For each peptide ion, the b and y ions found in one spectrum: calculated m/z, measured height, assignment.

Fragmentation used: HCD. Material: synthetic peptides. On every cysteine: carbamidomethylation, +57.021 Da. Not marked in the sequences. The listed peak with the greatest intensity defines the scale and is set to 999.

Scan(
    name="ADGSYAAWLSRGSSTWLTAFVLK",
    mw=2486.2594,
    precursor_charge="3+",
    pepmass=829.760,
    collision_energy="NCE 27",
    mass=np.array([962.03, 997.55, 926.51, 1079.08, 833.47, 1151.10, 776.93, 791.50, 678.42, 1122.59, 977.58, 187.07, 260.20, 1208.62, 733.41, 565.23, 494.19, 331.12, 636.26, 244.09, 147.11, 506.33, 1165.66, 577.37, 1309.72, 1078.63, 1510.69, 822.34, 935.43, 359.27, 1322.61]),
    int=np.array([999, 948, 886, 579, 447, 311, 254, 187, 174, 158, 118, 99, 89, 86, 78, 66, 64, 63, 62, 55, 54, 49, 48, 44, 40, 40, 38, 32, 31, 31, 18]),
    ann=["y17++", "y18++", "y16++", "y19++", "y15++", "y21++", "y14++", "y7", "y6", "y20++", "y8", "b2", "y2", "y22++", "y13++", "b6", "b5", "b4", "b7", "b3", "y1", "y4", "y10", "y5", "y12", "y9", "b15", "b8", "b9", "y3", "b13"]
)

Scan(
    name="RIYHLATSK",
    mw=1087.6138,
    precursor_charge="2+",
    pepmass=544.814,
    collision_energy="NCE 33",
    mass=np.array([147.11, 285.66, 234.14, 342.20, 335.19, 433.26, 406.23, 377.72, 519.31, 270.19]),
    int=np.array([999, 815, 667, 630, 425, 360, 265, 249, 86, 57]),
    ann=["y1", "b4++", "y2", "b5++", "y3", "b3", "y4", "b6++", "y5", "b2"]
)

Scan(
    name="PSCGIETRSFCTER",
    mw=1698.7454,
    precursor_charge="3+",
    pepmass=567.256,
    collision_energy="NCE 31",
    mass=np.array([801.85, 758.34, 678.32, 528.75, 185.09, 593.27, 175.12, 649.81, 799.34, 565.24, 345.12, 712.31, 402.14, 644.27, 515.23, 405.21, 451.21, 763.32, 304.16, 478.22]),
    int=np.array([999, 586, 299, 156, 88, 70, 60, 49, 23, 17, 16, 12, 12, 10, 10, 9, 8, 8, 7, 5]),
    ann=["y13++", "y12++", "y11++", "y8++", "b2", "y9++", "y1", "y10++", "y6", "y4", "b3", "y5", "b4", "b6", "b5", "y3", "b8++", "b13++", "y2", "y7++"]
)

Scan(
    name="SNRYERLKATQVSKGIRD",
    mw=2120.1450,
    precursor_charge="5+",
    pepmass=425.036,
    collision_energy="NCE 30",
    mass=np.array([460.25, 675.38, 290.15, 524.29, 387.73, 338.19, 674.36, 588.35, 134.04, 403.23, 723.89, 559.81, 407.22, 502.28, 451.76, 511.94, 767.41, 373.54, 588.66, 358.18, 230.63, 403.70, 335.19, 774.45]),
    int=np.array([999, 269, 266, 246, 245, 187, 160, 144, 143, 137, 108, 102, 97, 94, 88, 84, 69, 65, 61, 59, 58, 58, 55, 54]),
    ann=["y4", "y6", "y2", "b8++", "y7++", "y6++", "b11++", "y5", "y1", "y3", "b12++", "b9++", "b10+++", "y9++", "y8++", "b13+++", "b13++", "b9+++", "y15+++", "b3", "y4++", "b6++", "y9+++", "y7"]
)

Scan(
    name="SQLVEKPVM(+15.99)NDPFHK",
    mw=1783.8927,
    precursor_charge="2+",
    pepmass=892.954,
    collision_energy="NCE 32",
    mass=np.array([329.18, 216.10, 528.29, 1100.52, 284.17, 428.25, 1257.61, 1357.66, 557.29, 1228.61, 614.81, 785.41, 1456.73, 1501.74, 728.87, 819.90, 904.40, 881.51, 685.39, 782.44, 431.24, 147.11, 550.76, 1003.47, 679.33, 643.32, 1569.81]),
    int=np.array([999, 902, 805, 613, 278, 252, 239, 146, 138, 114, 79, 74, 62, 53, 50, 45, 41, 41, 35, 33, 33, 32, 31, 30, 21, 21, 21]),
    ann=["b3", "b2", "y4", "y9", "y2", "b4", "b11", "y11", "b5", "y10", "y10++", "y13++", "y12", "b13", "y12++", "b14++", "y7", "b8", "b6", "b7", "y3", "y1", "y9++", "y8", "y11++", "y5", "y13"]
)

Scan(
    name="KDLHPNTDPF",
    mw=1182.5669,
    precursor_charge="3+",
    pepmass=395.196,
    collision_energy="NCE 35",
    mass=np.array([166.09, 494.27, 461.22, 263.14, 353.19, 403.71, 921.44, 244.13, 357.21, 591.32, 705.37, 806.42, 509.75, 296.17, 247.64, 414.19]),
    int=np.array([999, 707, 518, 300, 211, 157, 107, 93, 78, 47, 39, 32, 21, 16, 15, 11]),
    ann=["y1", "b4", "b8++", "y2", "b6++", "b7++", "b8", "b2", "b3", "b5", "b6", "b7", "b9++", "b5++", "b4++", "y7++"]
)

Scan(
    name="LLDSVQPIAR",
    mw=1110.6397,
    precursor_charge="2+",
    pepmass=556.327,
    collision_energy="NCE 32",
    mass=np.array([885.48, 456.29, 584.35, 770.45, 227.18, 683.42, 998.56, 342.20, 175.12, 429.23, 246.16, 528.30, 753.41, 359.24, 499.79, 292.68, 656.36]),
    int=np.array([999, 366, 319, 288, 213, 132, 107, 87, 44, 38, 28, 12, 10, 8, 5, 3, 3]),
    ann=["y8", "y4", "y5", "y7", "b2", "y6", "y9", "b3", "y1", "b4", "y2", "b5", "b7", "y3", "y9++", "y5++", "b6"]
)

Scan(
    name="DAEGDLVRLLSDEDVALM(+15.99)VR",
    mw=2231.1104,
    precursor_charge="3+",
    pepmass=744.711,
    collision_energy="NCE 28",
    mass=np.array([605.34, 187.07, 969.50, 534.31, 704.41, 819.44, 1082.58, 316.11, 421.22, 175.12, 856.42, 1150.54, 959.01, 816.44, 766.91, 274.19, 872.98, 428.71, 488.16, 814.39, 601.25]),
    int=np.array([999, 823, 493, 485, 379, 373, 361, 324, 320, 300, 249, 214, 202, 114, 107, 105, 90, 86, 79, 74, 68]),
    ann=["y5", "b2", "b9", "y4", "y6", "y7", "b10", "b3", "y3", "y1", "b8", "y10", "y17++", "y14++", "y13++", "y2", "y15++", "b8++", "b5", "b15++", "b6"]
)

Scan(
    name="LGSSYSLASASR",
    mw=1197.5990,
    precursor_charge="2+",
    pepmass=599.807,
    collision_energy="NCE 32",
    mass=np.array([691.37, 491.26, 175.12, 854.44, 420.22, 171.11, 604.34, 1085.52, 941.47, 1028.50, 258.14, 779.39, 333.19, 543.26, 508.24, 345.18]),
    int=np.array([999, 579, 539, 423, 362, 357, 335, 312, 262, 200, 139, 117, 95, 77, 52, 37]),
    ann=["y7", "y5", "y1", "y8", "y4", "b2", "y6", "y11", "y9", "y10", "b3", "b8", "y3", "y11++", "b5", "b4"]
)

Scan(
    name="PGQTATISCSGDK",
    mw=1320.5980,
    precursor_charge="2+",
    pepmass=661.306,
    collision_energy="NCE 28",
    mass=np.array([283.14, 867.39, 653.26, 938.42, 1039.47, 766.34, 1224.55, 384.19, 147.11, 455.22, 155.08, 566.22, 584.27, 1167.53, 556.27, 319.16, 669.36, 406.19]),
    int=np.array([999, 939, 871, 727, 719, 409, 405, 387, 303, 264, 232, 183, 180, 119, 108, 101, 79, 78]),
    ann=["b3", "y8", "y6", "y9", "y10", "y7", "y12", "b4", "y1", "b5", "b2", "y5", "y11++", "y11", "b6", "y3", "b7", "y4"]
)

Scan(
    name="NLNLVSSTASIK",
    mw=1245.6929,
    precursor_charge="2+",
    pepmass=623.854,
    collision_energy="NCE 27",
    mass=np.array([228.13, 693.38, 792.45, 1019.57, 342.18, 455.26, 905.53, 606.35, 554.33, 347.23, 147.11, 519.31, 418.27, 260.20, 566.83, 641.36, 453.27, 1132.66, 829.44]),
    int=np.array([999, 874, 765, 663, 466, 341, 319, 162, 86, 74, 49, 46, 38, 29, 14, 12, 7, 5, 2]),
    ann=["b2", "y7", "y8", "y10", "b3", "b4", "y9", "y6", "b5", "y3", "y1", "y5", "y4", "y2", "y11++", "b6", "y9++", "y11", "b8"]
)

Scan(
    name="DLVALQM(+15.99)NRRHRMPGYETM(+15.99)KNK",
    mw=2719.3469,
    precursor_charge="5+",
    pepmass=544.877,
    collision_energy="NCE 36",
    mass=np.array([229.12, 147.11, 261.16, 536.29, 729.03, 695.35, 389.25, 328.19, 637.33, 319.17, 597.98, 645.32, 652.33, 529.28, 131.08, 399.22, 268.65, 256.13]),
    int=np.array([999, 723, 482, 114, 97, 92, 91, 88, 63, 63, 63, 51, 43, 36, 28, 19, 16, 12]),
    ann=["b2", "y1", "y2", "y4", "b18+++", "b17+++", "y3", "b3", "y5", "y5++", "b15+++", "y15+++", "b16+++", "b9++", "y2++", "b4", "y4++", "y6+++"]
)

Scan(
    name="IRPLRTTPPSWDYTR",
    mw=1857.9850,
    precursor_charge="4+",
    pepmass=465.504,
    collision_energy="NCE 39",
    mass=np.array([419.77, 439.23, 554.26, 175.12, 560.34, 276.17, 740.34, 270.19, 516.82, 318.72, 369.24, 827.37, 468.29, 653.37, 710.89, 367.25]),
    int=np.array([999, 732, 712, 502, 280, 269, 160, 155, 93, 69, 62, 61, 41, 19, 18, 17]),
    ann=["b7++", "y3", "y4", "y1", "b10++", "y2", "y5", "b2", "b9++", "b5++", "b6++", "y6", "b8++", "b11++", "b12++", "b3"]
)

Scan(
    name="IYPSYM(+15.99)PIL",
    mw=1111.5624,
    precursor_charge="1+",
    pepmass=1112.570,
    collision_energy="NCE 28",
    mass=np.array([836.42, 771.34, 489.27, 342.24, 999.49, 981.48, 277.15, 624.30, 868.39, 461.24, 652.34, 245.19, 374.21, 739.37]),
    int=np.array([999, 463, 301, 295, 85, 74, 65, 58, 43, 34, 30, 17, 12, 6]),
    ann=["y7", "b6", "y4", "y3", "y8", "b8", "b2", "b5", "b7", "b4", "y5", "y2", "b3", "y6"]
)